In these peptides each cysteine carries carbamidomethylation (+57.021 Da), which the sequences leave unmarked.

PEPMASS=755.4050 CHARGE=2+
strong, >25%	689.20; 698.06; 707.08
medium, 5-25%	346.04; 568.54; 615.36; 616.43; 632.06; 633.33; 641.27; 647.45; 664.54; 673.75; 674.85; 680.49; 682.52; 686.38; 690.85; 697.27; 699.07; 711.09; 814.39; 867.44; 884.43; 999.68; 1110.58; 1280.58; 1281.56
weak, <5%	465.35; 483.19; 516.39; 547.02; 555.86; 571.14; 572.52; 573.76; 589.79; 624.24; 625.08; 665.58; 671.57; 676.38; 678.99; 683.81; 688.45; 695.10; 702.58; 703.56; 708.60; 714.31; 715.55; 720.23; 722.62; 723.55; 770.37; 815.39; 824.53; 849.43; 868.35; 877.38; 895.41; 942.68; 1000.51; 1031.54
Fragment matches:
615.36	y6
686.38	y7 +A
814.39	y8 +K
942.68	y9 +K
999.68	y10 +G
690.85	y13(2+) +SFF
824.53	b7
895.41	b8 +A
1110.58	b10 +SK
1280.58	b12 +GI
641.27	b12(2+)
698.06	b13(2+) +N
346.04	b3-H2O
877.38	b8-H2O
632.06	b12-H2O(2+)
689.20	b13-H2O(2+)
483.19	a4
616.43	y6 isotope
815.39	y8 isotope
1000.51	y10 isotope
1281.56	b12 isotope
Best candidate: ESFFGKKASKGINP [99%]
Modified residues: none | Elemental formula: C69H108N18O20 | Calculated mass: 1508.7987 Da | Mass error: -2.2 ppm | Matched intensity: 54% | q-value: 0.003 | Protein match: Endoplasmic reticulum chaperone BiP (bip1, P36604) | Organism: Schizosaccharomyces pombe | Neutral mass: 1508.795 Da | Termini: one end was not made by the enzyme

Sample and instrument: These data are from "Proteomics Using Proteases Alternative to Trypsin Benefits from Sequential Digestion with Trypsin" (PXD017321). The sample was taken from Schizosaccharomyces pombe OY26. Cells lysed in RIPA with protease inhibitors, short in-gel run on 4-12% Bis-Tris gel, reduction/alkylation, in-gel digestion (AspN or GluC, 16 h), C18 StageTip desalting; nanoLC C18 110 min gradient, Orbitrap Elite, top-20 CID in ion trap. Sample details: strain: oy26; material: whole cell lysate; extract: in-gel digest with AspN. The protein sample was treated with Asp-N for digestion. Spectra were acquired by CID fragmentation; the instrument was LTQ Orbitrap Elite. Low-resolution MS/MS; allow 0.5 m/z on fragment masses.